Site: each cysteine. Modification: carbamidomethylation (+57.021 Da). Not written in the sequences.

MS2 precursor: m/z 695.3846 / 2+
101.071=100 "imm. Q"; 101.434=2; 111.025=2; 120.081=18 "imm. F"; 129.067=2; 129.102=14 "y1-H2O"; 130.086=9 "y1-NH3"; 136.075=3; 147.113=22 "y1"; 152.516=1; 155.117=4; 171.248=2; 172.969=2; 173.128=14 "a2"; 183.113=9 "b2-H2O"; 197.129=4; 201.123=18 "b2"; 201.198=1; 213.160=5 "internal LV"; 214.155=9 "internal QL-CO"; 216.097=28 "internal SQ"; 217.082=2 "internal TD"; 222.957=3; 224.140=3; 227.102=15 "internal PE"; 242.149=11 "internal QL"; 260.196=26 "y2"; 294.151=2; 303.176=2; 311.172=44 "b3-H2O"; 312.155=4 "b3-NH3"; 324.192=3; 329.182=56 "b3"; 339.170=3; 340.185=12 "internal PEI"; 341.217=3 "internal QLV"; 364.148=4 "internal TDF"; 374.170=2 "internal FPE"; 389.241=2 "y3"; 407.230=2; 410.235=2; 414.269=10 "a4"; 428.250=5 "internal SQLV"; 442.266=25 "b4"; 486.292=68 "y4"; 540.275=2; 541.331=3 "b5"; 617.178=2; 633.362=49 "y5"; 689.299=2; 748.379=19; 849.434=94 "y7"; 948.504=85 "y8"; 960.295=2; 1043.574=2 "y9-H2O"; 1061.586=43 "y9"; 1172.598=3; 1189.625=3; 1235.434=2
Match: LSQLVTDFPEIK
Est. probability: 0.99
Formula: C64H104N14O20 | Theoretical neutral mass: 1388.7551 Da | Precursor error: -0.3 ppm | Backbone bonds with an ion: 9 of 11 | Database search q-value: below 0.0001 | Protein: Acetyl-CoA synthetase (ADP-forming) (NVIE_024650, A0A060HJJ1) | Protein's organism: Nitrososphaera viennensis | Observed mass: 1388.755 Da | Residues the ladder does not order: L1-S2, T6-D7

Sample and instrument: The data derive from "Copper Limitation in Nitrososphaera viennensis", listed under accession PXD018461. In terms of species, the sample is from Nitrososphaera viennensis EN76. Sample conditions: strain: EN76; material: cells; treatment: copper limitation (TETA chelator); time: 13 days; extract: TRIzol protein extract. Enzyme used for proteolysis: trypsin. Instrument = Q Exactive Plus. Fragment m/z values are singly charged equivalents where a charge could be assigned, and as recorded otherwise.